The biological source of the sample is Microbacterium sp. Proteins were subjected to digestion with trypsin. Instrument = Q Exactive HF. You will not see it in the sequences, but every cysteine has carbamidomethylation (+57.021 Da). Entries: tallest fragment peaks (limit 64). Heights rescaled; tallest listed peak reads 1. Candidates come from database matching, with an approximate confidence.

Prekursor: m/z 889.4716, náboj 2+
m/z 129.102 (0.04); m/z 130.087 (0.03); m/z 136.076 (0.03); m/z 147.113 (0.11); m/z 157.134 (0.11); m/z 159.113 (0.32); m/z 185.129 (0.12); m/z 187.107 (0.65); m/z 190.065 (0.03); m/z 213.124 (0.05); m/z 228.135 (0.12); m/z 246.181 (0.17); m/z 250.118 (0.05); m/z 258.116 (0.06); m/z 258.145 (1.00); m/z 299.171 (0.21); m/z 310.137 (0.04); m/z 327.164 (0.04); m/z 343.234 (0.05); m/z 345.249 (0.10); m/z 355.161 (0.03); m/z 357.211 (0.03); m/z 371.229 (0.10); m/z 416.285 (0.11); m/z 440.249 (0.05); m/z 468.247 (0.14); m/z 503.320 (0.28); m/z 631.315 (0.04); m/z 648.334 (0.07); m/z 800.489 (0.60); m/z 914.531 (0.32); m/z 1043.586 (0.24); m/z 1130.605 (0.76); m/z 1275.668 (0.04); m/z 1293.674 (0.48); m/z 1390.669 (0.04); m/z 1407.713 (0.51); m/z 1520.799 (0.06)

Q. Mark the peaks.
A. 129.10 (y1-H2O); 130.09 (y1-NH3); 136.08 (immonium Y); 147.11 (y1); 157.13 (internal AL-CO); 159.11 (a2); 185.13 (internal AL); 187.11 (b2); 228.14 (internal LN); 246.18 (y2); 258.15 (b3); 299.17 (internal ALN); 343.23 (a4); 345.25 (y3); 357.21 (internal VSAV); 371.23 (b4); 416.29 (y4); 468.25 (b5-NH3); 503.32 (y5); 631.32 (b6-NH3); 648.33 (b6); 800.49 (y8); 914.53 (y9); 1130.61 (y11); 1275.67 (y12-H2O); 1293.67 (y12); 1407.71 (y13); 1520.80 (y14)

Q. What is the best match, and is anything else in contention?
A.
1. SVALNYSENPTVSAVVK - secure

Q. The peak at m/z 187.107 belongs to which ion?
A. m/z 187.107, ion b2, the first 2 residues (SV), charge 1+.